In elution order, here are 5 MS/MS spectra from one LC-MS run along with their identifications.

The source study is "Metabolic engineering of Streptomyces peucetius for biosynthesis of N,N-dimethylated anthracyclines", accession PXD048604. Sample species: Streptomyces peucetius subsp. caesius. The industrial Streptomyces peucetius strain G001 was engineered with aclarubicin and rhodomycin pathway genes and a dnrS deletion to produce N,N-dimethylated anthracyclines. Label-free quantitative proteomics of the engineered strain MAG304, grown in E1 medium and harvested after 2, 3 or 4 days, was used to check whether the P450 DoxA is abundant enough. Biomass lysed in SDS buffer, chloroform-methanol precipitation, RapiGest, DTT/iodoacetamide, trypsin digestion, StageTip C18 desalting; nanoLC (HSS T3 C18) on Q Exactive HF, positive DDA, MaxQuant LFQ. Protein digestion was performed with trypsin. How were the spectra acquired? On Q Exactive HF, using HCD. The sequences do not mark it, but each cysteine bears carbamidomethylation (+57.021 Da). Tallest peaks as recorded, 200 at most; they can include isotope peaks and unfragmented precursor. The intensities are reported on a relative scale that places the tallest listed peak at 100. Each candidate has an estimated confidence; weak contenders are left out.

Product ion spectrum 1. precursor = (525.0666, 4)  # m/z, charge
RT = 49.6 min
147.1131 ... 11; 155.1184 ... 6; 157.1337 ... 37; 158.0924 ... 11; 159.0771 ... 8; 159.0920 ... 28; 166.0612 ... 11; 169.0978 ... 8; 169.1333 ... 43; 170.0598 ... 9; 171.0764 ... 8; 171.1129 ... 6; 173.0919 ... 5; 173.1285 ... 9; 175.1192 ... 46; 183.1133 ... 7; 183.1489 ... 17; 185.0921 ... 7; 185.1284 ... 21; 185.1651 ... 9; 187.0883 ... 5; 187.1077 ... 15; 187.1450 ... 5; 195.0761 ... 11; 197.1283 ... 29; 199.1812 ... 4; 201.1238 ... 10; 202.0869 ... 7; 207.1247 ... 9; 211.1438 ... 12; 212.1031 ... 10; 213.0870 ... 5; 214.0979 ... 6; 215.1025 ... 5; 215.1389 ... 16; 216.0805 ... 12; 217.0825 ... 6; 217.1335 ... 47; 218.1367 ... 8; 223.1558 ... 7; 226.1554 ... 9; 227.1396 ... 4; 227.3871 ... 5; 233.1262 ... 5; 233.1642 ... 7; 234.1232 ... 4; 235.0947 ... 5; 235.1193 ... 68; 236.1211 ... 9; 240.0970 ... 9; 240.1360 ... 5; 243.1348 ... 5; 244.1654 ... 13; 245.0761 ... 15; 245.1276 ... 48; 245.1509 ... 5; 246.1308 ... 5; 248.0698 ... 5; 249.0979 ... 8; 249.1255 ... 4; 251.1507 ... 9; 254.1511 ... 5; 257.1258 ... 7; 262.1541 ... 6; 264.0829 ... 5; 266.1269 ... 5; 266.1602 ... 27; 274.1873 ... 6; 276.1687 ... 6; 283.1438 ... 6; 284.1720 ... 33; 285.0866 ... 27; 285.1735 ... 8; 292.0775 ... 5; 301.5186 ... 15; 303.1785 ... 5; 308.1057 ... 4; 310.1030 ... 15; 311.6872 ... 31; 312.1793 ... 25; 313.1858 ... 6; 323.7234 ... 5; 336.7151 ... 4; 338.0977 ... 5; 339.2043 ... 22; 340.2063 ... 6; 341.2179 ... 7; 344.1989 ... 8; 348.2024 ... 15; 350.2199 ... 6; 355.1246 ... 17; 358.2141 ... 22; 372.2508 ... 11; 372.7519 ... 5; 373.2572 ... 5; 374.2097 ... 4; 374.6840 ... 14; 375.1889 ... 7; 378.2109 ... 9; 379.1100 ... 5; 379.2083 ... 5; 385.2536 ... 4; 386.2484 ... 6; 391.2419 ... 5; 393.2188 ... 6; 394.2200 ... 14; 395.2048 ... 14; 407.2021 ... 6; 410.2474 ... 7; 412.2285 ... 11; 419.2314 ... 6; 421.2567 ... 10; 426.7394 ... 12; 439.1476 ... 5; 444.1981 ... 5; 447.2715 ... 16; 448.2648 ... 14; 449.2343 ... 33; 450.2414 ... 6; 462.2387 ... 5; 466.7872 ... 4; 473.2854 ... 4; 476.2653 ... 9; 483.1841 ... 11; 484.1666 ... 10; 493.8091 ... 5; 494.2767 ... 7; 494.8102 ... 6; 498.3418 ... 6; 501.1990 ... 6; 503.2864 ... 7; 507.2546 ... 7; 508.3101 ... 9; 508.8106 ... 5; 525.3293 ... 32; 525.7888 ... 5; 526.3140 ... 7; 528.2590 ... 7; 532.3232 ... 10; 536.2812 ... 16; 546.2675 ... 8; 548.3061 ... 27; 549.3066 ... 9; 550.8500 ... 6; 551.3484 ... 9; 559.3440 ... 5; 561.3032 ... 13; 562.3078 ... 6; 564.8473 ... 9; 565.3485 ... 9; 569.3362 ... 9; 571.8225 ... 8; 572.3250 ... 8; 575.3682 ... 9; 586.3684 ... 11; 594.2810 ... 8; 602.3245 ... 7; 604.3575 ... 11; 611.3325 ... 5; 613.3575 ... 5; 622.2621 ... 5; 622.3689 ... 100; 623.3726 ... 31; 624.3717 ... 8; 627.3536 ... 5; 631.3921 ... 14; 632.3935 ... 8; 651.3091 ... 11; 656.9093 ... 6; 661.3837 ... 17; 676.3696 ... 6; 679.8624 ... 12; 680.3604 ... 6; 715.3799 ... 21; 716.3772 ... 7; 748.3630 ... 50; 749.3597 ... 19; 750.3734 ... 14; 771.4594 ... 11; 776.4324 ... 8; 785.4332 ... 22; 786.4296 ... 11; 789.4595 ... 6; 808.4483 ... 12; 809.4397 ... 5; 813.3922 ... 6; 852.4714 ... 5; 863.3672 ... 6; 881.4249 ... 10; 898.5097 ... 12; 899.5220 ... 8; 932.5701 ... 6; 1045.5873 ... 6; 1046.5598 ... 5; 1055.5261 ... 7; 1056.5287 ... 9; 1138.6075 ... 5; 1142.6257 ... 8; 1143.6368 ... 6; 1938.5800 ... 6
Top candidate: LAPHLVKPVPFLYPLQHK
Probability correct: 99%
Monoisotopic mass: 2096.2299 Da; Error: +3.5 ppm; Bonds covered: 11 of 17
Marked peaks: 622.3689 y5 | 157.1337 a2 | 284.1720 y2 | 311.6872 y5(2+) | 623.3726 y5+i | 266.1602 y2-H2O | 785.4332 y6 | 339.2043 PLQ internal | 358.2141 PFL internal | 185.1284 b2 | 447.2715 PHLV internal | 348.2024 PHL internal | 631.3921 b6 | 394.2200 y3-H2O | 395.2048 y3-NH3 | 898.5097 y7 | 412.2285 y3 | 786.4296 y6+i | 147.1131 y1 | 532.3232 b5 | 476.2653 PLQH internal | 575.3682 PHLVK internal | 571.8225 y9(2+) | 344.1989 VPF internal | 632.3935 b6+i | 1142.6257 y9 | 572.3250 y9(2+)+i | 624.3717 y5+2i | 285.1735 y2+i | 340.2063 PLQ internal+i | 393.2188 y6(2+) | 350.2199 HLV internal | 1045.5873 y8 | 656.9093 b12(2+) | 1143.6368 y9+i | 303.1785 y5-NH3(2+) | 379.2083 LQH internal | 374.2097 LYP internal

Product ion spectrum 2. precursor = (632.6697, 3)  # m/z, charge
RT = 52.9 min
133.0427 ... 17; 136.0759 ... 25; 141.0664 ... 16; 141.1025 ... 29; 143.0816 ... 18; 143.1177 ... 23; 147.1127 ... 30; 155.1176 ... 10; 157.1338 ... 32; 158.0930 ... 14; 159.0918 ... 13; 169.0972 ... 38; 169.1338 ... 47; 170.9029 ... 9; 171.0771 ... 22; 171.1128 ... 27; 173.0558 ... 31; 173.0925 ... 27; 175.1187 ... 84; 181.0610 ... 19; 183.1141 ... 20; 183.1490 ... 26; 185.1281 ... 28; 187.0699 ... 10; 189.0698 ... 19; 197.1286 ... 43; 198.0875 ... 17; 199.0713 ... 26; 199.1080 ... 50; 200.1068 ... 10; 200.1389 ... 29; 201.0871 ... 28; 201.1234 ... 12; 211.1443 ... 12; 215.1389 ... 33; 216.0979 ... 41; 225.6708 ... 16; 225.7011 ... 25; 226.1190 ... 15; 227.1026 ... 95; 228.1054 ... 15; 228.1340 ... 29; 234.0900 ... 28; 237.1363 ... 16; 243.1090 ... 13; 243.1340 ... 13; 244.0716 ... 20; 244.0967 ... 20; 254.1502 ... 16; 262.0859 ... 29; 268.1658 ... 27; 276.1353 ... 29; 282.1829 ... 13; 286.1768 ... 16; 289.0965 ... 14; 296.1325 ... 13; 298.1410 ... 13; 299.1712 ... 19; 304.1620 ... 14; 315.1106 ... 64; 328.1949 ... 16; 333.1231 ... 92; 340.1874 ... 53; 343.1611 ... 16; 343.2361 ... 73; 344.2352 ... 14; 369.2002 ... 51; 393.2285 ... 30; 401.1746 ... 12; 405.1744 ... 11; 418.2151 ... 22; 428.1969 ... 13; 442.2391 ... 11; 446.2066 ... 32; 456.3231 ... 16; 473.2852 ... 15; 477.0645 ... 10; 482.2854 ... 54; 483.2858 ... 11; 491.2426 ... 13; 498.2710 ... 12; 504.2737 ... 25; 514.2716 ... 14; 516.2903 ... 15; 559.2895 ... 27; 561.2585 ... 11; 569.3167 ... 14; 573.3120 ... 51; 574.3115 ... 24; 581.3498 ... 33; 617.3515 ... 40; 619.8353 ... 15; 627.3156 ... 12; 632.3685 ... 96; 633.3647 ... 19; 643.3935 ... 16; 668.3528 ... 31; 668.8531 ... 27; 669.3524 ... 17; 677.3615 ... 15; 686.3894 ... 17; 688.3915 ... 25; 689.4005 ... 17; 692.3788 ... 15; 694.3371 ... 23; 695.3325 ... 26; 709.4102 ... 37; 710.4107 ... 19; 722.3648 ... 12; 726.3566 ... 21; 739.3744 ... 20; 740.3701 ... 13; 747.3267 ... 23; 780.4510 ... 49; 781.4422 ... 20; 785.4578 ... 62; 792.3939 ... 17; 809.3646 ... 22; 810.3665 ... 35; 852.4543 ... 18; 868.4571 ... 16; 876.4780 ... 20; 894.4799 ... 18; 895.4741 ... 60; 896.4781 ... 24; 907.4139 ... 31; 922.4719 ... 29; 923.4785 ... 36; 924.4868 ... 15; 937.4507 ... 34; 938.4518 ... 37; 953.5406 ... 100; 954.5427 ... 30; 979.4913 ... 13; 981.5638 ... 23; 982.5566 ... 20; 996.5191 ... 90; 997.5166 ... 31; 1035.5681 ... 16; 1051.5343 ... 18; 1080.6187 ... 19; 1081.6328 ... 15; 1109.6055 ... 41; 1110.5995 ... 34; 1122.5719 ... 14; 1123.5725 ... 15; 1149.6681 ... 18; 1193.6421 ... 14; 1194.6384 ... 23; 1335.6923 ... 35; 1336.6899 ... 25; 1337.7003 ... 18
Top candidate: DGAVFQEPVPAPALTVER
Probability correct: 99%
Monoisotopic mass: 1894.9789 Da; Error: +4.4 ppm; Bonds covered: 11 of 17
Marked peaks: 953.5406 y9 | 175.1187 y1 | 785.4578 y7 | 216.0979 a3 | 617.3515 y5 | 173.0558 b2 | 393.2285 y7(2+) | 954.5427 y9+i | 504.2737 y4 | 688.3915 y6 | 747.3267 b7 | 244.0967 b3 | 1149.6681 y11 | 689.4005 y6+i | 343.1611 b4 | 1035.5681 y10-NH3 | 304.1620 y2 | 158.0930 y1-NH3

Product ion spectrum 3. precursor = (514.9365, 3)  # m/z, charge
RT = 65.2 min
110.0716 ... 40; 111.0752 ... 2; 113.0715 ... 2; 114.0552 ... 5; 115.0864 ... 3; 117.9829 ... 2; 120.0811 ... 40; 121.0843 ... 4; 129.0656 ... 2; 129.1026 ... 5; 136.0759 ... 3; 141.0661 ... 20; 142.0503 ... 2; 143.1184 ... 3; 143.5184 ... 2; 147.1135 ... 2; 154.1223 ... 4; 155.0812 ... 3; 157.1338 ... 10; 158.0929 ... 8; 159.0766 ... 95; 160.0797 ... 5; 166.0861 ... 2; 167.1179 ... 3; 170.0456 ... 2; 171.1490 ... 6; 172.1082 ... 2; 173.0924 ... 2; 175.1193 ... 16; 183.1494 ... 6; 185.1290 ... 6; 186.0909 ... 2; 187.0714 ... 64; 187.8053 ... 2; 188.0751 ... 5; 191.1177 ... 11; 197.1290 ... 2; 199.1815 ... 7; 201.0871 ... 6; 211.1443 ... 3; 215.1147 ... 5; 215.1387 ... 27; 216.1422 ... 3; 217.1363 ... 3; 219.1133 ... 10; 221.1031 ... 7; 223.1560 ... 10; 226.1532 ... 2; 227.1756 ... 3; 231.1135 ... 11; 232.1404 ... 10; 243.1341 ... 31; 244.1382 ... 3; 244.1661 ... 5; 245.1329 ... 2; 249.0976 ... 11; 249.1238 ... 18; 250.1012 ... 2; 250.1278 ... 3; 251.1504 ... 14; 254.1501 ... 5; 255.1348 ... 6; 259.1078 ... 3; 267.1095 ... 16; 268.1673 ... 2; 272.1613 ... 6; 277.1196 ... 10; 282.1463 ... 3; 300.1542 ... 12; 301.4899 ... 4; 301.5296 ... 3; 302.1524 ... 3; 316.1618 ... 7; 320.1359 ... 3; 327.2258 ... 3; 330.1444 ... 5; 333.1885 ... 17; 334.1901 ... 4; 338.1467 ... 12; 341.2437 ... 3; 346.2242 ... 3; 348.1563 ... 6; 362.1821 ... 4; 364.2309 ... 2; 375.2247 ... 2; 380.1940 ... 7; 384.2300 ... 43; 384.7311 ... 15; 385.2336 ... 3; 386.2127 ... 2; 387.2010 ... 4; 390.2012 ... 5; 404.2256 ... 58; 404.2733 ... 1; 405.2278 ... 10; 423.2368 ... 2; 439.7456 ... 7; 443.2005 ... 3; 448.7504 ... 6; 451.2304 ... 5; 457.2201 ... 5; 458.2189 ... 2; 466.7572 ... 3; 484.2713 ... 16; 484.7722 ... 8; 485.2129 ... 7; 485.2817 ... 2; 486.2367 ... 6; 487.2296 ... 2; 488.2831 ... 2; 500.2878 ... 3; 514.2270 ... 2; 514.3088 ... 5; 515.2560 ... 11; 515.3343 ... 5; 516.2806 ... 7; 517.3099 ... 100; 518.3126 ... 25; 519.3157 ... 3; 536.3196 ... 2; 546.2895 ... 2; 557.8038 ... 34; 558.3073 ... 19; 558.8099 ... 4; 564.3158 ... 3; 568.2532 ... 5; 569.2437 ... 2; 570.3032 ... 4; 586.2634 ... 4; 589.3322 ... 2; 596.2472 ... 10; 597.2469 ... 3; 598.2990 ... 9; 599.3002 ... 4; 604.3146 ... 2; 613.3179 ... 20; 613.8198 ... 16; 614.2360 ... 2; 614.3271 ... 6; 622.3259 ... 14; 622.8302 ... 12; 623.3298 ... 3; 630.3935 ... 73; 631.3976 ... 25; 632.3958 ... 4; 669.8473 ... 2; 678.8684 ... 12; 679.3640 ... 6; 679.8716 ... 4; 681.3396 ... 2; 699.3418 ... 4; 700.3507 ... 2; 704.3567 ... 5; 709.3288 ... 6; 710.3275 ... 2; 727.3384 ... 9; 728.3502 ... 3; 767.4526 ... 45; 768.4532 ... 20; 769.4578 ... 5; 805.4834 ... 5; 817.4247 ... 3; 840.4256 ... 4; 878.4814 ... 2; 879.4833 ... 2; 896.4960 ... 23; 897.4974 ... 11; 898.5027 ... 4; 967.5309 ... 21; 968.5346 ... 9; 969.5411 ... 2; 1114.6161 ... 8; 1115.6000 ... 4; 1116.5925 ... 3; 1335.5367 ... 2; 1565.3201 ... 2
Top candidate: DALEFAEHLLATGR
Probability correct: 99%
Monoisotopic mass: 1541.7838 Da; Error: +2.5 ppm; Bonds covered: 12 of 13
Marked peaks: 517.3099 y5 | 159.0766 a2 | 630.3935 y6 | 187.0714 b2 | 404.2256 y4 | 767.4526 y7 | 384.2300 y7(2+) | 110.0716 H immonium | 120.0811 F immonium | 557.8038 y10(2+) | 243.1341 LE internal | 215.1387 LE-CO internal | 518.3126 y5+i | 631.3976 y6+i | 896.4960 y8 | 967.5309 y9 | 613.3179 y11-H2O(2+) | 768.4532 y7+i | 558.3073 y10(2+)+i | 249.1238 EF-CO internal | 333.1885 y3 | 175.1193 y1 | 267.1095 EH internal | 484.2713 y9(2+) | 613.8198 y11-H2O(2+)+i | 384.7311 y7(2+)+i | 622.3259 y11(2+) | 251.1504 HL internal | 678.8684 y12(2+) | 338.1467 AEH internal | 300.1542 b3 | 622.8302 y11(2+)+i | 249.0976 EH-H2O internal | 191.1177 FA-CO internal | 897.4974 y8+i | 223.1560 HL-CO internal | 219.1133 FA internal | 405.2278 y4+i | 157.1338 AL-CO internal | 277.1196 EF internal | 232.1404 y2 | 968.5346 y9+i | 158.0929 y1-NH3 | 484.7722 y9(2+)+i | 199.1815 LL-CO internal | 316.1618 y3-NH3 | 485.2129 FAEH internal | 439.7456 y8-H2O(2+) | 380.1940 EHL internal | 448.7504 y8(2+) | 614.3271 y11-H2O(2+)+2i | 201.0871 AE internal | 679.3640 y12(2+)+i | 272.1613 a3 | 348.1563 EFA internal | 185.1290 AL internal | 160.0797 a2+i | 451.2304 AEHL internal | 390.2012 LEF internal | 330.1444 EFA-H2O internal | 769.4578 y7+2i | 188.0751 b2+i | 215.1147 y2-NH3 | 362.1821 EHL-H2O internal | 632.3958 y6+2i | 558.8099 y10(2+)+2i | 334.1901 y3+i | 679.8716 y12(2+)+2i | 121.0843 F immonium+i | 898.5027 y8+2i | 387.2010 y4-NH3 | 155.0812 AT-H2O internal | 244.1382 LE internal+i | 282.1463 b3-H2O | 519.3157 y5+2i | 623.3298 y11(2+)+2i | 385.2336 y7(2+)+2i | 259.1078 EF-H2O internal | 320.1359 AEH-H2O internal | 500.2878 y5-NH3 | 227.1756 LL internal | 216.1422 LE-CO internal+i | 250.1278 EF-CO internal+i | 969.5411 y9+2i | 173.0924 AT internal | 386.2127 y4-H2O | 250.1012 EH-H2O internal+i | 878.4814 y8-H2O | 375.2247 y7-H2O(2+) | 111.0752 H immonium+i

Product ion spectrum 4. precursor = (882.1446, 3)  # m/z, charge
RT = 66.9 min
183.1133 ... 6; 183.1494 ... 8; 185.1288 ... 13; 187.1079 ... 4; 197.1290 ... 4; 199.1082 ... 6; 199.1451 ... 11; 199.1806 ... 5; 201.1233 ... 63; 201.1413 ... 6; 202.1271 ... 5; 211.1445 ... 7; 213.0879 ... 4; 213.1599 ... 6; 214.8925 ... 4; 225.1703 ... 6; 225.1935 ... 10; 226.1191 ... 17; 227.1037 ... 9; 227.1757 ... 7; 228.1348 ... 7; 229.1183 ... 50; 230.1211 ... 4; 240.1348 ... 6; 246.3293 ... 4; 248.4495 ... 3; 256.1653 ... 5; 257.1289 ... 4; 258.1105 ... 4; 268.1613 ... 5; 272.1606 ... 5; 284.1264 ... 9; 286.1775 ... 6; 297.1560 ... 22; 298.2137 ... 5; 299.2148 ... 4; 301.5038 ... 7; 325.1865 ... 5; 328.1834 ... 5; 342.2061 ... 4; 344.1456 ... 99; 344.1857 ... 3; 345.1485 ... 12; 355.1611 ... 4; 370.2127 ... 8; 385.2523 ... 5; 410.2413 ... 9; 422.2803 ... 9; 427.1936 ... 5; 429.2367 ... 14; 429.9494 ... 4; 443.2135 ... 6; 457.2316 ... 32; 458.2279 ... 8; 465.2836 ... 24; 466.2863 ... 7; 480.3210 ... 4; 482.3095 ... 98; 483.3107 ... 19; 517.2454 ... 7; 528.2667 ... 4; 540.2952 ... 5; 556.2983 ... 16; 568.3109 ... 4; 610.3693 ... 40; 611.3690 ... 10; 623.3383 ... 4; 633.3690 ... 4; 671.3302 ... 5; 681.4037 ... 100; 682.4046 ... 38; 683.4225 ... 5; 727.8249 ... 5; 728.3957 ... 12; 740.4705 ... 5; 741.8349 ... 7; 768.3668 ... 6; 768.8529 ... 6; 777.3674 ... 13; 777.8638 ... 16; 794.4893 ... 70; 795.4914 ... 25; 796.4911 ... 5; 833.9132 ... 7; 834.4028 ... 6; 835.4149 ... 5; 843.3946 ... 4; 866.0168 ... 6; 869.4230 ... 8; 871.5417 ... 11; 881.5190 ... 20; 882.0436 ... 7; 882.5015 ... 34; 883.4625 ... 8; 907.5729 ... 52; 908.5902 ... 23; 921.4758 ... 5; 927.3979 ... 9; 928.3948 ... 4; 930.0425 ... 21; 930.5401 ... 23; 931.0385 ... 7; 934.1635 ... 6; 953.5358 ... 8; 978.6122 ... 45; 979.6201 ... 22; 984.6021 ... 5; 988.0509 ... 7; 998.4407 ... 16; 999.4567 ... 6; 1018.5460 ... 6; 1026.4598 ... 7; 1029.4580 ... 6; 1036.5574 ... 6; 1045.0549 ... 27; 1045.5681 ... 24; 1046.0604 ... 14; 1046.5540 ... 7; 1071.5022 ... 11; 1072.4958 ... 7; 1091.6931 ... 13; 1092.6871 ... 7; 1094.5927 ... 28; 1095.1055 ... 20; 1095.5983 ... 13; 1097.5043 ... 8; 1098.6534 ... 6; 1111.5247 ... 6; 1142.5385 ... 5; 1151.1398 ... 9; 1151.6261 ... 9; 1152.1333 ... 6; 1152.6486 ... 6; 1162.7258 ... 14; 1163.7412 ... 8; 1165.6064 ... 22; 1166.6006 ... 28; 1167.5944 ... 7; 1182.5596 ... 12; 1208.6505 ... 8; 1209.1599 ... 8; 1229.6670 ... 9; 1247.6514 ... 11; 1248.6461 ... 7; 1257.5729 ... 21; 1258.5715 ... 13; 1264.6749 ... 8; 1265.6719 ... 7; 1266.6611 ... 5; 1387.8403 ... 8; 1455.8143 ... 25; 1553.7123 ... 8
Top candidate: DLDLVDDERWPQALALLAQPPLR
Probability correct: 99%
Monoisotopic mass: 2643.4021 Da; Error: +3.7 ppm; Bonds covered: 17 of 22
Marked peaks: 681.4037 y6 | 344.1456 b3 | 482.3095 y4 | 794.4893 y7 | 201.1233 a2 | 907.5729 y8 | 229.1183 b2 | 978.6122 y9 | 610.3693 y5 | 682.4046 y6+i | 457.2316 b4 | 1094.5927 y19(2+) | 1045.0549 y18(2+) | 795.4914 y7+i | 465.2836 y4-NH3 | 930.5401 y16(2+)+i | 297.1560 PQA internal | 979.6201 y9+i | 1257.5729 b10 | 930.0425 y16(2+) | 483.3107 y4+i | 226.1191 PQ internal | 777.8638 b13(2+)+i | 556.2983 b5 | 429.2367 a4 | 1162.7258 y11 | 185.1288 AL internal | 1091.6931 y10 | 1258.5715 b10+i | 777.3674 b13(2+) | 345.1485 b3+i | 1071.5022 b9 | 611.3690 y5+i | 410.2413 PQAL internal | 1151.1398 y20(2+) | 1553.7123 b13 | 869.4230 b15(2+) | 1209.1599 y21(2+)+i | 1387.8403 y13 | 1208.6505 y21(2+) | 183.1494 PL-CO internal | 211.1445 PL internal | 931.0385 y16(2+)+2i | 466.2863 y4-NH3+i | 741.8349 b12(2+) | 1092.6871 y10+i | 833.9132 b14(2+) | 227.1757 LL internal | 768.3668 b13-H2O(2+) | 1036.5574 y18-NH3(2+) | 768.8529 b13-NH3(2+) | 213.1599 LV internal | 443.2135 DLVD internal | 202.1271 a2+i | 199.1806 LL-CO internal | 385.2523 y3 | 796.4911 y7+2i | 256.1653 ALA internal | 671.3302 b6 | 298.2137 LAL internal | 230.1211 b2+i

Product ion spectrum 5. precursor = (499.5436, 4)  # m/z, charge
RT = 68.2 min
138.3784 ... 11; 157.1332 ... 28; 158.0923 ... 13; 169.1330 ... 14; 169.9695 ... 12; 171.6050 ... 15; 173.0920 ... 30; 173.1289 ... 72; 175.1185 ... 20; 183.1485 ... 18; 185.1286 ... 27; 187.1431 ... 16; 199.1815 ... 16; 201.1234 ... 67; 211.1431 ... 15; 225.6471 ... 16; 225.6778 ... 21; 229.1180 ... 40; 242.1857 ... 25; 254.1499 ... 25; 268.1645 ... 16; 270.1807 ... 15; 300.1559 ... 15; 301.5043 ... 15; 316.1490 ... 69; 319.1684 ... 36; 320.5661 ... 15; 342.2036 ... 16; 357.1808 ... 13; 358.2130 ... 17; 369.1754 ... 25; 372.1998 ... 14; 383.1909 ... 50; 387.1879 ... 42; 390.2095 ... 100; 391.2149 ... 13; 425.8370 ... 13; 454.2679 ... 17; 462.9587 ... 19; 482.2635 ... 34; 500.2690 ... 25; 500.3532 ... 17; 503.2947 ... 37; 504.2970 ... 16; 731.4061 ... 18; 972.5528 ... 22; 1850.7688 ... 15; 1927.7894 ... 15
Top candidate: TVDLIAPVTIGALDLIASGR
Probability correct: 90%
Monoisotopic mass: 1994.1412 Da; Error: +2.1 ppm; Bonds covered: 8 of 19
Marked peaks: 390.2095 y4 | 173.1289 a2 | 316.1490 b3 | 201.1234 b2 | 229.1180 DL internal | 503.2947 y5 | 319.1684 y3 | 157.1332 IA-CO internal | 185.1286 IA internal | 972.5528 y10 | 175.1185 y1 | 731.4061 y7 | 268.1645 APV internal | 342.2036 DLI internal | 504.2970 y5+i | 300.1559 ALD internal | 372.1998 y4-H2O | 158.0923 y1-NH3 | 391.2149 y4+i